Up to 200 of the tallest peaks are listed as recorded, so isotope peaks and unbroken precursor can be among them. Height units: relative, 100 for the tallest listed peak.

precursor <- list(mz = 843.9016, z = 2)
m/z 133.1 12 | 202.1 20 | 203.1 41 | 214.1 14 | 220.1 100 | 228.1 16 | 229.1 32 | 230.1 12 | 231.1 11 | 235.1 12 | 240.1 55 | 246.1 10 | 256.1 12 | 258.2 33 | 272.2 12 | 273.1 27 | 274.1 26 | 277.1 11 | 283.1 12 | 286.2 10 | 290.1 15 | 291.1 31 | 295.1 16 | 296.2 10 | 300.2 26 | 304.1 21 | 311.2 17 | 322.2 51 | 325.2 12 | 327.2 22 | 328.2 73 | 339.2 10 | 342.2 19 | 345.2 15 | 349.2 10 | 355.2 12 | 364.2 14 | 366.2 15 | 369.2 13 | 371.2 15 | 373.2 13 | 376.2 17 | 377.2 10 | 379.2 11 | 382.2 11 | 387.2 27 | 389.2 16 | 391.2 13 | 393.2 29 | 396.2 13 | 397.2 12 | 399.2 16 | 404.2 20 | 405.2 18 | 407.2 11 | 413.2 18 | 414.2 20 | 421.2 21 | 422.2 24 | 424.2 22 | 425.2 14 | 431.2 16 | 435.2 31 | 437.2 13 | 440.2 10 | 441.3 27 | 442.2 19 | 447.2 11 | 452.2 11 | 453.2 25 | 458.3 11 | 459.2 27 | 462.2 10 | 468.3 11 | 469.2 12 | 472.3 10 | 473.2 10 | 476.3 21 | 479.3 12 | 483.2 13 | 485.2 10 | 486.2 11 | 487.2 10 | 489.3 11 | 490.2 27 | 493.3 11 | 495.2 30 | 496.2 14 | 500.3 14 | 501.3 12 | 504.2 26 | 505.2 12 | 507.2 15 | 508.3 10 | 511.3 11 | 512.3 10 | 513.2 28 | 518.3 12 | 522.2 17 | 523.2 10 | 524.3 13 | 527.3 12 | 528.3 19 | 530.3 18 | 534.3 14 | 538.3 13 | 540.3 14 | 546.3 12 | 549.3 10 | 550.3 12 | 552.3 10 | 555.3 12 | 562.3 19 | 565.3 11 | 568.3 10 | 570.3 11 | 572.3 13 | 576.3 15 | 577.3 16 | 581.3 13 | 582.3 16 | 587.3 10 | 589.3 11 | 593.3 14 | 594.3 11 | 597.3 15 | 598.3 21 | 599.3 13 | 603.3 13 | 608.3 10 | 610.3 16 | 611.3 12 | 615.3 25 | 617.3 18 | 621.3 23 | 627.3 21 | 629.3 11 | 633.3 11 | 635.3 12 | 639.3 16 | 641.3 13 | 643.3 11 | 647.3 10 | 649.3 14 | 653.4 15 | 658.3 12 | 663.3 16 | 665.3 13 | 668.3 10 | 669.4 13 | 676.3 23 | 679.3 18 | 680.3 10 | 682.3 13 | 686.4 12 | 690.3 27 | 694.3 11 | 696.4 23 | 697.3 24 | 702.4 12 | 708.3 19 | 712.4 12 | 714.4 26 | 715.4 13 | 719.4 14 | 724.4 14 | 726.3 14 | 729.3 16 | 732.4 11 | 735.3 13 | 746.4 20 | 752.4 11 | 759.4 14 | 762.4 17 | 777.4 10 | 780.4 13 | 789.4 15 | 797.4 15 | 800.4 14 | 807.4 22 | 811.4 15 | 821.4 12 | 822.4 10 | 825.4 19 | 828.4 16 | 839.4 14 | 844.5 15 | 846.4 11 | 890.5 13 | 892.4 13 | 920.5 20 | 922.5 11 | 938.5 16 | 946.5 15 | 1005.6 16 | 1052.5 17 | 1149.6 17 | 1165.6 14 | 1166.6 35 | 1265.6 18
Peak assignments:
y2	220.1
b3-H2O	240.1
y2-NH3 or y4-NH3++	203.1
b10	1166.6
b3	258.2
y3	291.1
y4	422.2
b6-H2O	621.3
b4	421.2
b7	825.4
b11	1265.6
b9	1052.5
b6	639.3
b8	938.5
b5-H2O	534.3
y1	133.1
y6	635.3
b5	552.3
Peptide matches:
  VSAYMSWINNVMASN | 99%
Molecular formula: C73H111N19O23S2
Calculated monoisotopic mass: 1685.7542 Da
Mass error: +20.4 ppm
Bond coverage: 12 of 14
Precursor neutral mass: 1685.789 Da

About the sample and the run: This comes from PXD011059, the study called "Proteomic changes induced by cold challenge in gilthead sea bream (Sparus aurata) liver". Material from Sparus aurata was analysed. Experimental condition: material: liver (pool of three fish); time: t0 (start, 18 °C); medium: experimental feed formulation; setting: recirculating aquaculture system tanks; extract: urea/thiourea/CHAPS protein extract, filter-aided tryptic digest. Digest: trypsin. Acquired on Q-Tof Ultima. Fragments were measured at unit resolution, so match them within 0.5 m/z.